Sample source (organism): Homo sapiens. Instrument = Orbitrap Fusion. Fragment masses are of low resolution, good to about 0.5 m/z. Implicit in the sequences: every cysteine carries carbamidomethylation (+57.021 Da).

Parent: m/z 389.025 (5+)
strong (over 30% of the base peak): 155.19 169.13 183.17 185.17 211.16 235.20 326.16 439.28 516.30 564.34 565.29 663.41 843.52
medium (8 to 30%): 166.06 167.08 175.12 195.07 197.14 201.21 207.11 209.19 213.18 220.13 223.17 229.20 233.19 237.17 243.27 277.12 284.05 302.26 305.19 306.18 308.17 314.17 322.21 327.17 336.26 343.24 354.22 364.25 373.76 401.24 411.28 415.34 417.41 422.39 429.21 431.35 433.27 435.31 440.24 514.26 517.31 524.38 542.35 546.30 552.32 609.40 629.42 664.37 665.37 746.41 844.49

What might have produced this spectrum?
- LPLDINPVVHPHGHIFK(+8.01), very strong, 99%

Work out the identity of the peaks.
155.19 -> y1, 183.17 -> a2, 211.16 -> b2, 302.26 -> y2, 411.28 -> a4, 415.34 -> y3, 439.28 -> b4, 440.24 -> b4 iso1, 524.38 -> a5, 552.32 -> y4 or b5, 609.40 -> y5, 746.41 -> y6, 843.52 -> y7, 844.49 -> y7 iso1

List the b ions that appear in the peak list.
b2 and b4.